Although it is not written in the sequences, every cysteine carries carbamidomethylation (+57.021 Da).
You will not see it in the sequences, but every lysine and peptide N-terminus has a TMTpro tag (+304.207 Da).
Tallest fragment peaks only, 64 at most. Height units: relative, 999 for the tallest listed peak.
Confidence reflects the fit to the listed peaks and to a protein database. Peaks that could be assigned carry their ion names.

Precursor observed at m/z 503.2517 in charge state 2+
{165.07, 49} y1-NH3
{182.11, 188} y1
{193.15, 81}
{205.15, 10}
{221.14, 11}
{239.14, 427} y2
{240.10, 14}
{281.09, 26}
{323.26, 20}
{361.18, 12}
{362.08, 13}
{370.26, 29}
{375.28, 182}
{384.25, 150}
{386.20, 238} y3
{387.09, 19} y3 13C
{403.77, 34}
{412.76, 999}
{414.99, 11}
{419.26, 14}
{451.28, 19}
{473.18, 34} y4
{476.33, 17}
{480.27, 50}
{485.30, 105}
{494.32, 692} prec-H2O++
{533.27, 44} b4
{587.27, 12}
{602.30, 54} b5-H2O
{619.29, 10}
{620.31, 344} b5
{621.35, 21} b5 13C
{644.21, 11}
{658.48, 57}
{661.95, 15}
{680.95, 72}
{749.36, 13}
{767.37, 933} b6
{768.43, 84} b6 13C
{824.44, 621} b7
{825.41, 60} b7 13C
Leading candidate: GGGGSFGY, near certain, 99%
Modifications: only the fixed ones
Precursor error: +0.0 ppm
Share of listed intensity explained: 66%
Bond coverage: 4 of 7
Taxon: Homo sapiens
Neutral mass: 1004.489 Da

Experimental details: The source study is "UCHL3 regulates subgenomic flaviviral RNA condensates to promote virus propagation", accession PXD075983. Sample species: Homo sapiens. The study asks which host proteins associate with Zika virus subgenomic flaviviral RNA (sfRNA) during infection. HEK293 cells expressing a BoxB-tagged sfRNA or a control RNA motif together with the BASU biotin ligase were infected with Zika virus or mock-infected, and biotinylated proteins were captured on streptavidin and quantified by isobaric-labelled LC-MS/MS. Biotin-labelled proteins captured on streptavidin magnetic beads, eluted by boiling, digested, TMT labelled, peptides fractionated; LC-MS/MS on Q Exactive Orbitrap. Recorded for this sample: strain: HEK293; material: streptavidin pulldown of cell lysate; extract: biotinylated proteins (BASU proximity labelling, streptavidin enrichment); mixed conditions: ZIKV sfRNA-BoxB or control RNA motif, Zika virus or mock infection. Protease for the digest: trypsin. The spectra come from Q Exactive HF, and fragmentation was by CID. MS2 resolution: low (0.5 m/z tolerance).